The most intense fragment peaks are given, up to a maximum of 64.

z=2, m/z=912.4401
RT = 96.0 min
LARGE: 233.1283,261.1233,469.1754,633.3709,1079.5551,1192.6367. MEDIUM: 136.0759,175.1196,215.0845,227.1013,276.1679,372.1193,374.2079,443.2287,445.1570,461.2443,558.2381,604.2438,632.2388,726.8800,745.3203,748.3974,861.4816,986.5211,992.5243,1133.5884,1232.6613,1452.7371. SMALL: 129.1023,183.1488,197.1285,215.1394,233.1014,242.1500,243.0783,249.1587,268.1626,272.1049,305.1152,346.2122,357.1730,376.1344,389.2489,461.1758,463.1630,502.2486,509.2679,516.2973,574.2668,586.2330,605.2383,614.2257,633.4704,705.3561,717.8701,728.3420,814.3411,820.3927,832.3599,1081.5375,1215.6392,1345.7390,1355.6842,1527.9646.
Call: C(pyrocam)VEPYLSMLDPFLTR [likely, 75%]
Ions assigned:
y1	175.12
y2	276.17
y3	389.25
y5	633.37
y6	748.40
y7	861.48
y8	992.52
y9	1079.56
y10	1192.64
y11	1355.68
y12	1452.74
y12^2	726.88
b2	243.08
b3	372.12
b4	469.18
b5	632.24
b6	745.32
b7	832.36
y12-H2O^2	717.87
b5-H2O	614.23
b7-H2O	814.34
a2	215.08
a5	604.24
LT-H2O internal	197.13
LT internal	215.14
EP internal	227.10
PY-CO internal	233.13
PY internal	261.12
PYL internal	374.21
Imm-Y	136.08

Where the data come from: organism=Psylliodes chrysocephalus. Experimental condition: material: whole body, adult females (pool of 4). The proteins were cleaved with trypsin. The peptide ions were fragmented by HCD; the mass spectrometer was Q Exactive.